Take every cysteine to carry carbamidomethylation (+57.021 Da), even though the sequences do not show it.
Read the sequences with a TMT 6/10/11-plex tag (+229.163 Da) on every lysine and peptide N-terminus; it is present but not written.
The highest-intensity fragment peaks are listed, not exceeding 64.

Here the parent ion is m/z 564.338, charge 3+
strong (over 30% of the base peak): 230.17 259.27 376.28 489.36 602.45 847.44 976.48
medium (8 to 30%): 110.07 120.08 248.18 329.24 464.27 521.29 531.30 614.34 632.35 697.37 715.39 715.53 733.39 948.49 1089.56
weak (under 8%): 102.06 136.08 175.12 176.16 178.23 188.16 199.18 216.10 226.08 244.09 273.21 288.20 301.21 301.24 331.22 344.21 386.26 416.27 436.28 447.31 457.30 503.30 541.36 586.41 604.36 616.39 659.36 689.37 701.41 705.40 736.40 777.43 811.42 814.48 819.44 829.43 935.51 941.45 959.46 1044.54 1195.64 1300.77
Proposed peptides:
1. VSDTTNELLLK | secure
Chemical formula: C69[13C]8H133N15[15N]2O24 | Bonds covered: 10 of 10 | Protein: Uncharacterized protein YaaN (yaaN, P37535) | Protein's organism: Bacillus subtilis | Precursor neutral mass: 1689.992 Da | Residues the ladder does not order: none
Labelled peaks: 102.06: Imm-E, 216.10: int TN, 226.08: int NE-H2O, 230.17: tag ion, 244.09: int NE, 301.24: a1, 329.24: b1, 376.28: y1, 416.27: b2, 489.36: y2, 503.30: a3, 531.30: b3, 602.45: y3, 614.34: b4-H2O, 632.35: b4, 705.40: a5, 715.39: b5-H2O, 715.53: y4, 733.39: b5, 819.44: a6, 829.43: b6-H2O, 847.44: b6, 948.49: a7, 959.46: b7-NH3, 976.48: b7, 1089.56: b8

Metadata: Origin (species): Bacillus subtilis PY79. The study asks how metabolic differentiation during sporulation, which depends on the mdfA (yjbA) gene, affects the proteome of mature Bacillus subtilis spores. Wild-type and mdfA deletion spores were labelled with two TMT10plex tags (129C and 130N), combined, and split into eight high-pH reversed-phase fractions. The digest was prepared with trypsin. Spectra were acquired on Orbitrap Fusion.